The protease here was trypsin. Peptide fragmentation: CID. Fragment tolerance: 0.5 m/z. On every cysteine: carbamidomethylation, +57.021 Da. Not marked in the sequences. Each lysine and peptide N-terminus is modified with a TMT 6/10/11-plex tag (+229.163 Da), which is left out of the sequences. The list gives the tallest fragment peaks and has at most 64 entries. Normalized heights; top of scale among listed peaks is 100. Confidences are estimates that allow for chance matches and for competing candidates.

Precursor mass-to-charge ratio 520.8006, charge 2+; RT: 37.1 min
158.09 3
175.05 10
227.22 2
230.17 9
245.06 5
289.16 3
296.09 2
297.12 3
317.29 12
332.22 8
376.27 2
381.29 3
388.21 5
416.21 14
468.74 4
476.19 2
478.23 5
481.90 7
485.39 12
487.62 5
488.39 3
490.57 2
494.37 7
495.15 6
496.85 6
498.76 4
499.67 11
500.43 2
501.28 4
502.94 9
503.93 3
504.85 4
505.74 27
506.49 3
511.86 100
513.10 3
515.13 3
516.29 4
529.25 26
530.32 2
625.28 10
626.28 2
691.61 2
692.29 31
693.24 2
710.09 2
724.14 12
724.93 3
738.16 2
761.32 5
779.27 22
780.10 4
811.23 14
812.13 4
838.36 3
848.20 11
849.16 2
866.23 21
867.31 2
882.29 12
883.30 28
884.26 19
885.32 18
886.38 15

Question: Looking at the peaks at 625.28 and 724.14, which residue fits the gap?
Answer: The gap amounts to 98.86; the matching residue is valine (V) at residue mass 99.07.

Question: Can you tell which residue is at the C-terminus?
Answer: Arginine, written R.

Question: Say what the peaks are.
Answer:
* 175.05 = y1 +R
* 625.28 = y5
* 724.14 = y6 +V
* 317.29 = b1 +S
* 416.21 = b2 +V
* 529.25 = b3 +I
* 692.29 = b4 +Y
* 779.27 = b5 +S
* 866.23 = b6 +S
* 158.09 = y1-NH3
* 245.06 = y2-NH3
* 761.32 = b5-H2O
* 289.16 = a1
* 388.21 = a2
* 501.28 = a3
* 838.36 = a6
* 511.86 = parent-H2O++
* 530.32 = b3 M+1
* 626.28 = y5 M+1
* 693.24 = b4 M+1
* 780.10 = b5 M+1
* 867.31 = b6 M+1

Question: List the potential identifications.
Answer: SVIYSSR - firm, 99%

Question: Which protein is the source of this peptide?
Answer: Phosphatidate cytidylyltransferase, mitochondrial (Tamm41, Q3TUH1), residues 317 to 323.

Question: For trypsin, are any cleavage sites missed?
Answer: Zero missed sites.